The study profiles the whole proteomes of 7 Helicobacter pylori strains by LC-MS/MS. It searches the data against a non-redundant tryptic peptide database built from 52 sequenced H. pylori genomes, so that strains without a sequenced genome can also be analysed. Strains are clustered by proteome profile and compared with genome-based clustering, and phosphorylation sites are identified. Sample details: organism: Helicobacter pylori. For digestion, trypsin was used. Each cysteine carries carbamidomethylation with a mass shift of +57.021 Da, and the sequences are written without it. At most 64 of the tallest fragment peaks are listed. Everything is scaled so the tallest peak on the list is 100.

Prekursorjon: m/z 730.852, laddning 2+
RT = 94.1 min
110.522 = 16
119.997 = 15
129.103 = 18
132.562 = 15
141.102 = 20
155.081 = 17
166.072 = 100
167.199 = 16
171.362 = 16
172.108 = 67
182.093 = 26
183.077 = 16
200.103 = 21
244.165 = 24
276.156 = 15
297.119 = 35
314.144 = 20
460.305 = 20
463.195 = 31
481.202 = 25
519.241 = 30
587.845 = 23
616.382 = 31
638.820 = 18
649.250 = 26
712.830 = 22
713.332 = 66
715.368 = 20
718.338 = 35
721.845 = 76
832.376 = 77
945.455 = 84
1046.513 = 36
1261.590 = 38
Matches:
* QANTTLNAQNEEK (confidence 0.99)
Modifications: none | Molecular formula: C58H97N19O25 | Theoretical neutral mass: 1459.6903 Da | Share of listed intensity explained: 53% | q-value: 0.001
Peaks accounted for: 129.103 y1-H2O | 172.108 a2 | 182.093 b2-H2O | 183.077 b2-NH3 | 200.103 b2 | 276.156 y2 | 297.119 b3-NH3 | 314.144 b3 | 519.241 y4 | 718.338 y6 | 721.845 prec-H2O^2 | 832.376 y7 | 945.455 y8 | 1046.513 y9 | 1261.590 y11